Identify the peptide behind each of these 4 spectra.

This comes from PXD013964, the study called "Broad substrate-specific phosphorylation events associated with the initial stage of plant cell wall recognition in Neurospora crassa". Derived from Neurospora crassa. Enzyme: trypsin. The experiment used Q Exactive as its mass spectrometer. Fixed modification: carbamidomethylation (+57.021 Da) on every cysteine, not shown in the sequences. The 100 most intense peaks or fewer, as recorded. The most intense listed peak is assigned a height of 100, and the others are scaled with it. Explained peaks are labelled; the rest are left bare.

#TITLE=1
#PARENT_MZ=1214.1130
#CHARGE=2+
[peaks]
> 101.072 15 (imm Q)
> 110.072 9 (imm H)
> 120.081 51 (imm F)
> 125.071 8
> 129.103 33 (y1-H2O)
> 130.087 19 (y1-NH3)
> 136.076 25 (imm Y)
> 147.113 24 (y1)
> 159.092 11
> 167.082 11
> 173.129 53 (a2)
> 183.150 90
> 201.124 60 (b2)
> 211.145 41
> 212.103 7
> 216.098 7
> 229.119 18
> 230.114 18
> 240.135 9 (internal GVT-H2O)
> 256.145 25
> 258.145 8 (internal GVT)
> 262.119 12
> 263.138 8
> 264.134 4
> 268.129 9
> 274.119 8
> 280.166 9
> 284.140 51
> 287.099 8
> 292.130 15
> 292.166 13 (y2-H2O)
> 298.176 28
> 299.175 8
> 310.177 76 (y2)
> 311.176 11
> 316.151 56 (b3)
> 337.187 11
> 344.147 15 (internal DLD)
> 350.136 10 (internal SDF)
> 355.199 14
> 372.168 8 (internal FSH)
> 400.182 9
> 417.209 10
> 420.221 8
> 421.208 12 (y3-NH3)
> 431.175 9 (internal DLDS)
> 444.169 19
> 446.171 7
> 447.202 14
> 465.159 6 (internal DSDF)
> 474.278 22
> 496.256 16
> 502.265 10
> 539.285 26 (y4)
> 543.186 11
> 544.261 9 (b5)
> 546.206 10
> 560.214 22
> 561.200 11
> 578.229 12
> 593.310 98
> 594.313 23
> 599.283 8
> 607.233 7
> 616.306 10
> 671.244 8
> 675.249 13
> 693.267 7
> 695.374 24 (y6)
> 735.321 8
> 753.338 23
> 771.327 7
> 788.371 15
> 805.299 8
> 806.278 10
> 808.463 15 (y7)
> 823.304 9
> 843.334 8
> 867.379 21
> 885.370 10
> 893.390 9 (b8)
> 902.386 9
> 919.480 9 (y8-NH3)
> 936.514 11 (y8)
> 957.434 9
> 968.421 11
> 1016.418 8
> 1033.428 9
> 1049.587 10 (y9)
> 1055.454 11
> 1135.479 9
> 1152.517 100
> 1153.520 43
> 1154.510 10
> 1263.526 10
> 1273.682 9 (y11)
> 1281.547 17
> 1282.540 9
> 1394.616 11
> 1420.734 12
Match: SIDLDSDFIFSHIQLGVTQYK at M+1
Certainty: firm
Bond coverage: 12 of 20

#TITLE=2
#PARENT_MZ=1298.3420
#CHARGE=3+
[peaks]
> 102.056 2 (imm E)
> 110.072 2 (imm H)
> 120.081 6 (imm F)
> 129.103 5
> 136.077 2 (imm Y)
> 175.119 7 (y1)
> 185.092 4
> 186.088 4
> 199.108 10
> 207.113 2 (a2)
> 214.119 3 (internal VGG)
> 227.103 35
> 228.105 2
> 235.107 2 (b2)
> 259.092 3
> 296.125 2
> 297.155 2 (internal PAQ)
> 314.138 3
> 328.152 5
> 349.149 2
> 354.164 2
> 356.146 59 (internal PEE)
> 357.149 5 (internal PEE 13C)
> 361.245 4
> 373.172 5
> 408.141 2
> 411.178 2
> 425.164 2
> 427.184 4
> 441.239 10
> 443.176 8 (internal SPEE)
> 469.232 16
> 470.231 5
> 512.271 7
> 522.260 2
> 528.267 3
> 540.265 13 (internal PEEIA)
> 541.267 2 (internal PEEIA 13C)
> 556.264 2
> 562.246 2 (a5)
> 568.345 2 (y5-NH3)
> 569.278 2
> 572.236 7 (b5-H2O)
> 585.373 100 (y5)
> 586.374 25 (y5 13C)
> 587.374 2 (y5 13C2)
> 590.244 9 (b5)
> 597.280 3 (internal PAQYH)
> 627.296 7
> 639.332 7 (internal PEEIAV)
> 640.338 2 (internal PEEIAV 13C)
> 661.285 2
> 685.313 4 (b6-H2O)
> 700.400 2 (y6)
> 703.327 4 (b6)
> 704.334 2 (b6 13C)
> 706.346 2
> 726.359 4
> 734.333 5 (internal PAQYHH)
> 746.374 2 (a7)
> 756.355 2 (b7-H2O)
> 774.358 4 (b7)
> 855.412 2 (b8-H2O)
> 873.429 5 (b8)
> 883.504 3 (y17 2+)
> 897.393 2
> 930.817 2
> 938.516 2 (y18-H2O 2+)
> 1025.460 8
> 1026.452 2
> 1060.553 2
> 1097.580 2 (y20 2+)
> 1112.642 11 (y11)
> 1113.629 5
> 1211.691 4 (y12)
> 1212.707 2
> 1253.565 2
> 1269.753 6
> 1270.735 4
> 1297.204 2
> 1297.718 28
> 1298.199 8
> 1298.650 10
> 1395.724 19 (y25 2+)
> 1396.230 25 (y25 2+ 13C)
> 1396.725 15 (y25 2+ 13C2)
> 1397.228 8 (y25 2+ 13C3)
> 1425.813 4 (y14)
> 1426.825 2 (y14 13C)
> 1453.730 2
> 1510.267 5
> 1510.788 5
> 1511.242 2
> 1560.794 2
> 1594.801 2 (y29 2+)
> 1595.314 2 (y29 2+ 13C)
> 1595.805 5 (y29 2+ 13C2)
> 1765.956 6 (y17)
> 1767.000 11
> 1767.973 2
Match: FSPEEIAVIDPAQYHHYQPGWTLVGGGLKDPLSLR at M+2
Certainty: good
Bond coverage: 14 of 34

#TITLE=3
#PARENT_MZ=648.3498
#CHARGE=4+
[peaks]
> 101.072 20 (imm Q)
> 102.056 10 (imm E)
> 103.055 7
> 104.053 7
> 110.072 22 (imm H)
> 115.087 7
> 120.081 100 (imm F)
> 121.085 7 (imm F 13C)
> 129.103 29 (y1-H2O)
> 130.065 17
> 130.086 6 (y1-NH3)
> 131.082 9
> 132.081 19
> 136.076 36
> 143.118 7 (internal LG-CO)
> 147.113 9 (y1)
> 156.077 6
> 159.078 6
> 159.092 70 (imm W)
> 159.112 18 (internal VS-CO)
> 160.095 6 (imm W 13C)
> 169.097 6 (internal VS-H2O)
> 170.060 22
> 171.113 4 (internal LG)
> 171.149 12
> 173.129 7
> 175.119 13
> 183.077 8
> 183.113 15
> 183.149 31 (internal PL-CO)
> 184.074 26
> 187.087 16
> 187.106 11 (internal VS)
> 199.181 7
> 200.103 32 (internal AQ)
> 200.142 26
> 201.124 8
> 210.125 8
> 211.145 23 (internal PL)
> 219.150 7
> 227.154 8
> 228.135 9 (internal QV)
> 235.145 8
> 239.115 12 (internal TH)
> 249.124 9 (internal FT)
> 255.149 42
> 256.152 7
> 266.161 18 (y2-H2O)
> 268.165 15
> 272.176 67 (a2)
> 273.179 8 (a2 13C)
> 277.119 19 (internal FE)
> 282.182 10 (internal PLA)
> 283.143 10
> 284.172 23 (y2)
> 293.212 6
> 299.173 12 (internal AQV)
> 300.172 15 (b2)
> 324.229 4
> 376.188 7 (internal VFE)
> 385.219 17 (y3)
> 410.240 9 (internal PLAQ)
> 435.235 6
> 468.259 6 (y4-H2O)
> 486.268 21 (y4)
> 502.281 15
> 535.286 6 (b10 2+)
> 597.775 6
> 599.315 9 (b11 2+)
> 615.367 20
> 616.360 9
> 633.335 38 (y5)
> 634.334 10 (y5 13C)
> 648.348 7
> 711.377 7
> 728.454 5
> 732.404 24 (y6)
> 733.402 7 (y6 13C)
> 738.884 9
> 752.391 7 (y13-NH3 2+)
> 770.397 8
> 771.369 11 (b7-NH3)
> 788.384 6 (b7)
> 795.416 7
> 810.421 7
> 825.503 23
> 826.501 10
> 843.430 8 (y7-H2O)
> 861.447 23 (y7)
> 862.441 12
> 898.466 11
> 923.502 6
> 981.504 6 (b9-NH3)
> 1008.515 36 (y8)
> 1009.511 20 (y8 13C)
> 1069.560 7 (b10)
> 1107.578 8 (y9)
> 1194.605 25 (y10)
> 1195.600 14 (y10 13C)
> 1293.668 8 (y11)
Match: WLGDKSTPLAQVVSVFEVFTTHK at M+1
Certainty: firm
Bond coverage: 15 of 22

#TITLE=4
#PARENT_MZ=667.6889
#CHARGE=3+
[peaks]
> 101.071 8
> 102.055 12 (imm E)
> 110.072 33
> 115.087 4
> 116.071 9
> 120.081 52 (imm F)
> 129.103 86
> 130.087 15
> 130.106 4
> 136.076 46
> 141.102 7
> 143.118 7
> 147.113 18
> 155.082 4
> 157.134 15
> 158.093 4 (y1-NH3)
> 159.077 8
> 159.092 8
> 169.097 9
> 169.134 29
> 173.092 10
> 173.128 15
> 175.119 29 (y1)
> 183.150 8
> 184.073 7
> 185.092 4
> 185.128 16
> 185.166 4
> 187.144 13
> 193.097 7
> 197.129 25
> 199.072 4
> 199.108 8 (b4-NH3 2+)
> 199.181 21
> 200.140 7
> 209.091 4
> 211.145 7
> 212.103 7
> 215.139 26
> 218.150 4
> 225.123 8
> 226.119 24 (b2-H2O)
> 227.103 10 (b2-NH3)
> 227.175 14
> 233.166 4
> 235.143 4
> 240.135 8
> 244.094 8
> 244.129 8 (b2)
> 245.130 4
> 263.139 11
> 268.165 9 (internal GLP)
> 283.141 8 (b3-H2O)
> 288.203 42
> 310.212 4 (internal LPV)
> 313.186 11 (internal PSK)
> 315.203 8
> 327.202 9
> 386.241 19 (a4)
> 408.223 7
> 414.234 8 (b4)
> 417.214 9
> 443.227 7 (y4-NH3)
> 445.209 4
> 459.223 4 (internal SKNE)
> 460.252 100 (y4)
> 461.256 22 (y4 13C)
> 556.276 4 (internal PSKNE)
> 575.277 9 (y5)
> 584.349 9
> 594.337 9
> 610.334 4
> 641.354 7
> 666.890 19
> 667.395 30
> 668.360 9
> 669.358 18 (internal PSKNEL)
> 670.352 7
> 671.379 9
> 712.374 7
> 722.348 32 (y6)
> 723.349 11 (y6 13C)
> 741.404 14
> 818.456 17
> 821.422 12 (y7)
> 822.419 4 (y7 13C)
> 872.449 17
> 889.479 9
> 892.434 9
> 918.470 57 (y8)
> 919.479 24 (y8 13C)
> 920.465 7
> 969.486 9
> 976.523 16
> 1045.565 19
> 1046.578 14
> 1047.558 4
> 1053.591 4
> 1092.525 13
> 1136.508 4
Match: DKGLPSKNELPVFDPTSR at M+1
Certainty: firm
Bond coverage: 8 of 17